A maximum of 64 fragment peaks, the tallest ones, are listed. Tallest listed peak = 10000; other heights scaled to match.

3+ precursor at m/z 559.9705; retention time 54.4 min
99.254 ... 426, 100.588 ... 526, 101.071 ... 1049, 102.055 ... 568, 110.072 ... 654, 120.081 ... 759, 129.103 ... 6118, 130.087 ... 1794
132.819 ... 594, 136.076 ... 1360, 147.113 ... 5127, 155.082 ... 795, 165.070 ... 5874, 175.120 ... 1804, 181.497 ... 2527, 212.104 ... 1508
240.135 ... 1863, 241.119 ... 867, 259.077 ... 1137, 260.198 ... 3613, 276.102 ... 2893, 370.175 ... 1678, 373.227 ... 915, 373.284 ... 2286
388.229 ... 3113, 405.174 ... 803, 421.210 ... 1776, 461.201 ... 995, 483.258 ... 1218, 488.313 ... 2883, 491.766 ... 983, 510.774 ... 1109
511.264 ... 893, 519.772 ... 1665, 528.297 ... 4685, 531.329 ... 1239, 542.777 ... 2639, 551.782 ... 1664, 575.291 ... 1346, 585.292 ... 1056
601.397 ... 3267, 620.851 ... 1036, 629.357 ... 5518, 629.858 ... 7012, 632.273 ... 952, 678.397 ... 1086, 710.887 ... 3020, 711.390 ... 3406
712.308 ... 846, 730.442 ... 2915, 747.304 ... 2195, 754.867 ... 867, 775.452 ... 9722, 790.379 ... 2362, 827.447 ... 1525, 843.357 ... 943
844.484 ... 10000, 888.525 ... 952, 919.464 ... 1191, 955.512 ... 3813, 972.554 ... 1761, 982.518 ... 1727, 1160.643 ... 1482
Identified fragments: [(175.120, "y1+"), (531.329, "y4+"), (678.397, "y5+"), (775.452, "y6+"), (388.229, "y6++"), (1160.643, "y10+"), (629.357, "y11++"), (710.887, "y12++"), (421.210, "b3+"), (575.291, "b5+"), (790.379, "b7+"), (240.135, "b2-H2O+"), (241.119, "b2-NH3+"), (370.175, "int(PGSQ)"), (373.227, "int(PFK)"), (483.258, "int(PGSQL)"), (101.071, "Imm-Q"), (102.055, "Imm-E"), (120.081, "Imm-F"), (136.076, "Imm-Y"), (629.858, "y11++ isotope"), (711.390, "y12++ isotope")]
Assignment: KEYPGSQLPFKLDR
How sure: 99%
Elemental formula: C77H120N20O22; Intensity explained: 37%; Bond coverage: 9 of 13; Neutral mass: 1676.890 Da

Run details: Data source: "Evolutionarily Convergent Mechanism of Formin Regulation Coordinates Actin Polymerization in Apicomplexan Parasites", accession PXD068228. Sampled organism(s): Toxoplasma gondii ME49. Conditions of this sample: strain: ME49; extract: in-gel tryptic digest. Protein cleavage by trypsin. Acquisition was done on Orbitrap Eclipse.